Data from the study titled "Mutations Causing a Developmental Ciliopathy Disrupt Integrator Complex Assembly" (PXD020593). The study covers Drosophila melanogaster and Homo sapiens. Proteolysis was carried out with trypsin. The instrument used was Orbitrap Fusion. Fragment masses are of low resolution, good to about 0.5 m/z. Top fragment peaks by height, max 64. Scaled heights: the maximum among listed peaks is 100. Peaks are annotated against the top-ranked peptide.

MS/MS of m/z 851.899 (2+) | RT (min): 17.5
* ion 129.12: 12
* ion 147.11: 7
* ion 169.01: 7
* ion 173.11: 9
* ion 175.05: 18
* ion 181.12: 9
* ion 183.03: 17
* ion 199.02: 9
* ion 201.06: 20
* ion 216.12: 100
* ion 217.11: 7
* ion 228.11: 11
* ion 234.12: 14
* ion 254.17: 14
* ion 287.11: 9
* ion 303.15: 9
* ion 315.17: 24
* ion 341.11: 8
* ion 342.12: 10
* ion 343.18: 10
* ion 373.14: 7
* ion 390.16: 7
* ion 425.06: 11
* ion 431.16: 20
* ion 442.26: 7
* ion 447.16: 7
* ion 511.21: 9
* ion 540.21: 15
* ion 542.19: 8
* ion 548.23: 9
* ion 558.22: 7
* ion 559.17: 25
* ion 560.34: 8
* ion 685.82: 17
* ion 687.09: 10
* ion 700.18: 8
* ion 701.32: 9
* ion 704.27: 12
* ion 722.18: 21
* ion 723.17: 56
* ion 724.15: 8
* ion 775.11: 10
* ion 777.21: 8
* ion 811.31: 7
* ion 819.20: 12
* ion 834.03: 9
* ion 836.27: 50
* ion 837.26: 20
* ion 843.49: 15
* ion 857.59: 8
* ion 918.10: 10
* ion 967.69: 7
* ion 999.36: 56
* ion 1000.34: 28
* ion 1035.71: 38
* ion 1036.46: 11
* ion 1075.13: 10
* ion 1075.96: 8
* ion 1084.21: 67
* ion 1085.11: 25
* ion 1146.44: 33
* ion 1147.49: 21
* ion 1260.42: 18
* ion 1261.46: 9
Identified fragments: 175.05 y1 +R; 303.15 y2 +Q; 431.16 y3 +Q; 559.17 y4 +Q; 722.18 y5 +Y; 836.27 y6 +N; 999.36 y7 +Y; 1146.44 y8 +F; 1260.42 y9 +N; 216.12 b2 +SQ; 315.17 b3 +V; 542.19 y4-NH3; 199.02 b2-NH3; 425.06 b4-H2O; 540.21 b5-NH3; 287.11 a3; 704.27 b6 or y5-H2O; 560.34 y4 isotope; 837.26 y6 isotope; 1000.34 y7 isotope; 1147.49 y8 isotope; 1261.46 y9 isotope
Likeliest peptide: SQVQNFYNYQQQR (confidence 0.99)
Modifications: none | Cleavages seen: 11 of 12 | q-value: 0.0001 | Organism: Drosophila melanogaster